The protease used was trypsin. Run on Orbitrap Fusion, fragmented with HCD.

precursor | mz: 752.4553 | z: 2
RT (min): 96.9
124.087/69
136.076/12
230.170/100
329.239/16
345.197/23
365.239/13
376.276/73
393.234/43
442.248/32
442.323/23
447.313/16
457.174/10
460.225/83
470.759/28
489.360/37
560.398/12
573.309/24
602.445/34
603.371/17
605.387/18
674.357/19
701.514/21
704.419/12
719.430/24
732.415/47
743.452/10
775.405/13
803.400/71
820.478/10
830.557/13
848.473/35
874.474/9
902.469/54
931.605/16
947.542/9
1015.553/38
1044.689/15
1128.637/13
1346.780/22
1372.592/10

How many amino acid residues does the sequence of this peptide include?
A total of 9 residues.

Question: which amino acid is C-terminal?
It is lysine (K).

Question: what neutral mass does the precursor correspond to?
By the relation M = (m/z − 1.00728) × 2, M is 1502.896 Da.

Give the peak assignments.
230.170 is whole tag, 345.197 is b1, 376.276 is y1, 460.225 is b2, 489.360 is y2, 573.309 is b3, 602.445 is y3, 674.357 is b4, 701.514 is y4, 743.452 is parent-H2O^2+, 775.405 is a5, 803.400 is b5, 830.557 is y5, 874.474 is a6, 902.469 is b6, 931.605 is y6, 1015.553 is b7, 1044.689 is y7, 1128.637 is b8

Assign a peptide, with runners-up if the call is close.
(tmt)-DDLTEVLLK(tmt) - 99%

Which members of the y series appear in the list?
y1, y2, y3, y4, y5, y6 and y7.